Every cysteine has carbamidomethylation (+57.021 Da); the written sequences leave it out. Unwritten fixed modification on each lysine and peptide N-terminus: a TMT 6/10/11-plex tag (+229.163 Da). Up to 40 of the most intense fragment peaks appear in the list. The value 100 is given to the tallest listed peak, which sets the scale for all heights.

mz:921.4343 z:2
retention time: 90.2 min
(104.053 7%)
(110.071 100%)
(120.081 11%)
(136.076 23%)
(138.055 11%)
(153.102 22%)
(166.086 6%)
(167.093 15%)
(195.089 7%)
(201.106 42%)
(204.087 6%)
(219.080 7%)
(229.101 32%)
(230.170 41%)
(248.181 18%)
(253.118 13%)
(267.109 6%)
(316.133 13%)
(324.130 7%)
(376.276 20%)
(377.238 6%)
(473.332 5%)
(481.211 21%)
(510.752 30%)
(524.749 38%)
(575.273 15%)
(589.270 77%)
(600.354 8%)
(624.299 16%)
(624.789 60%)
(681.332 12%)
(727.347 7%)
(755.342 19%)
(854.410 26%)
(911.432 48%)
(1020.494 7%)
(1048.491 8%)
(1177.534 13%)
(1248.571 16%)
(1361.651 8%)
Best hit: FSCMVGHEALPMSF
Reliability: 0.99
Formula: C79[13C]4H125N18[15N]O22S3
Precursor mass error: +1.5 ppm
Intensity explained: 81%
Backbone bonds with an ion: 11 of 13
Specificity: one end was not made by the enzyme
Residues whose order the peaks leave open: S2-C3, P11-M12
Fragment ions:
- M immonium, 104.05
- H immonium, 110.07
- F immonium, 120.08
- y1, 166.09
- internal GH-28, 167.09
- internal GH, 195.09
- internal PM-28, 201.11
- internal MS, 219.08
- internal PM, 229.10
- cleaved tag, 230.17
- y2, 253.12
- internal HE, 267.11
- internal PMS, 316.13
- internal GHE, 324.13
- b1, 377.24
- y4, 481.21
- b7^2, 524.75
- b8^2, 589.27
- b3, 624.30
- b9^2, 624.79
- b10^2, 681.33
- a4, 727.35
- b4, 755.34
- b5, 854.41
- b6, 911.43
- a7, 1020.49
- b7, 1048.49
- b8, 1177.53
- b9, 1248.57
- b10, 1361.65

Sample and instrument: Biological source: Canis lupus. The sample: material: serum. Digested with trypsin. The spectra were recorded on Q Exactive.